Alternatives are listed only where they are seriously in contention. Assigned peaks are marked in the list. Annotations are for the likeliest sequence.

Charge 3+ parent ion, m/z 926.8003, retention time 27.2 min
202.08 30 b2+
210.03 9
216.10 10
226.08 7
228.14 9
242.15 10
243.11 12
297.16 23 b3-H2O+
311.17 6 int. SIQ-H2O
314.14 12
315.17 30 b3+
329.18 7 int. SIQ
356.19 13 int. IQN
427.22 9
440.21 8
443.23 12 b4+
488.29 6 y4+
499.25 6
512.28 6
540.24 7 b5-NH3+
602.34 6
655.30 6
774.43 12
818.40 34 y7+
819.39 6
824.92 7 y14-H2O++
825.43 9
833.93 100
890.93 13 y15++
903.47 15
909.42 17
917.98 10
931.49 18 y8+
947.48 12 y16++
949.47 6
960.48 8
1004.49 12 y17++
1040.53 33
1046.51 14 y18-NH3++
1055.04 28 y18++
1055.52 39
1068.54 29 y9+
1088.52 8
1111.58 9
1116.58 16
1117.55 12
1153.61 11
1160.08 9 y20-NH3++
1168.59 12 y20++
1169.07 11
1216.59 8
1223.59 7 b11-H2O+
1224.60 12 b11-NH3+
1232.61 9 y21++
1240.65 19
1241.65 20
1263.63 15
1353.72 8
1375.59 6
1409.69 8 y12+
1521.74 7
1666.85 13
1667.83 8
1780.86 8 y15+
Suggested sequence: NSIQNITNLNEQNNIHISNENNIK
Certainty: 99%
Modifications: none
Chemical formula: C114H188N38O43
Precursor mass error: +3.5 ppm
Share of listed intensity explained: 40%
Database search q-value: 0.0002

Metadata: Sample conditions: organism: Plasmodium falciparum; strain: NF54; extract: streptavidin pull-down of biotinylated proteins; method: nanoLC-MS/MS Orbitrap Exploris 480 DDA positive mode. Digestion of the proteins employed trypsin. Acquired with HCD fragmentation.